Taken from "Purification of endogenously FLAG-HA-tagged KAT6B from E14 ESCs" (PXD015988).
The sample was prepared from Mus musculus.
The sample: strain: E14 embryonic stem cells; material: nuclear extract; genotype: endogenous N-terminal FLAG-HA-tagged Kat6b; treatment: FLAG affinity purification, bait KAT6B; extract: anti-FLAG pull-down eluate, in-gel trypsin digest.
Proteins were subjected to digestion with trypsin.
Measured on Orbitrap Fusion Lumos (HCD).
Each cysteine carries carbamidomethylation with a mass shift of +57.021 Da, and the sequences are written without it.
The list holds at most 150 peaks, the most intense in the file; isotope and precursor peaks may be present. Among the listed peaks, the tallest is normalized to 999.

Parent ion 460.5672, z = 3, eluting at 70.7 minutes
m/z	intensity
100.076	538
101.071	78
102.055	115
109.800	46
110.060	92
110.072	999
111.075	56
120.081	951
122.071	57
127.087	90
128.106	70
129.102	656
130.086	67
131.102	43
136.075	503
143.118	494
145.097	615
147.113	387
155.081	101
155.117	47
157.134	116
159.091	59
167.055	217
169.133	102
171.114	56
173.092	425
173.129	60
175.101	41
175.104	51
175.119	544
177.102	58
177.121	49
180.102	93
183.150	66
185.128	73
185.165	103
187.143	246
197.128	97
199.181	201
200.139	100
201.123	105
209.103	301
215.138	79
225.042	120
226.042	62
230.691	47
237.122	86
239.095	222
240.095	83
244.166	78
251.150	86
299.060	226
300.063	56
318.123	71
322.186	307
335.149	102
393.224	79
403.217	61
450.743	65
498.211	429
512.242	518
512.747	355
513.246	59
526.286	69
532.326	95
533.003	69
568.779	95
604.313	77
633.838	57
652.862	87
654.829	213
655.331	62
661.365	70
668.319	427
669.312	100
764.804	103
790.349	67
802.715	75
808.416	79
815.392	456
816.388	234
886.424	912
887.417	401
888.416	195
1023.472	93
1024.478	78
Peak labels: 110.072 -> immonium H, 111.075 -> immonium H isotope, 120.081 -> immonium F, 136.075 -> immonium Y, 143.118 -> int GL-CO, 145.097 -> a2, 155.081 -> b2-H2O, 157.134 -> int AL-CO, 171.114 -> int GL, 173.092 -> b2, 175.119 -> y1, 185.128 -> int AL, 209.103 -> int HA, 251.150 -> int LH, 318.123 -> y2-NH3, 322.186 -> int ALH, 335.149 -> y2, 393.224 -> int ALHA, 498.211 -> y3, 512.242 -> y8²⁺, 512.747 -> y8²⁺ isotope, 513.246 -> y8²⁺ 2nd isotope, 568.779 -> y9²⁺, 604.313 -> y10²⁺, 654.829 -> y11²⁺, 655.331 -> y11²⁺ isotope, 668.319 -> y5, 815.392 -> y6, 816.388 -> y6 isotope, 886.424 -> y7, 1023.472 -> y8, 1024.478 -> y8 isotope
Proposed sequence: ATALHAFGLYCR
How sure: 99%
Also possible: none in contention
Monoisotopic mass: 1378.6816 Da; Precursor mass error: -1.3 ppm; Matched intensity: 60%; Backbone bonds with an ion: 10 of 11; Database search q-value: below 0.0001; Protein match: Condensin-2 complex subunit G2 (Ncapg2, Q6DFV1); Organism: Mus musculus; Order not fixed by the main ion series: G8-L9